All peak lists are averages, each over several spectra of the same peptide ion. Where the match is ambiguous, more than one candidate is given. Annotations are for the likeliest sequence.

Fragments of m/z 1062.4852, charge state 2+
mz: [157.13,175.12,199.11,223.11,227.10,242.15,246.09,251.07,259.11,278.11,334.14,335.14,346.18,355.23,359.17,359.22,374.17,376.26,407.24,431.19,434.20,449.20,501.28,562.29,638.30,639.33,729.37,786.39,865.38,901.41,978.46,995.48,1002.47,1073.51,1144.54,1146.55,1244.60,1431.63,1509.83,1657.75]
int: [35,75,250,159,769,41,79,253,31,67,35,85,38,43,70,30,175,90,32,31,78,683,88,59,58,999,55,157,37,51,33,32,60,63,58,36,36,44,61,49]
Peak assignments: 223.11: y2; 242.15: ALG internal; 278.11: b2; 334.14: y3-18; 335.14: b3; 374.17: PEF internal; 431.19: y4-18; 434.20: b4; 449.20: y4; 562.29: y5; 865.38: b8-17; 978.46: b9-17; 995.48: b9; 1431.63: b13; 1657.75: b15-18
Match: NYGVVYDALGYTDMLPEFG
Match confidence: 0.90
Molecular formula: C98H138N20O31S | Calculated mass: 2122.9558 Da | Intensity explained: 31% | Bonds covered: 8 of 18 | From protein: Outer membrane porin F (ompF, P02931) | Position in protein: 123-141 | Taxon: Escherichia coli

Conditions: Derived from Escherichia coli. Dissociation method: HCD.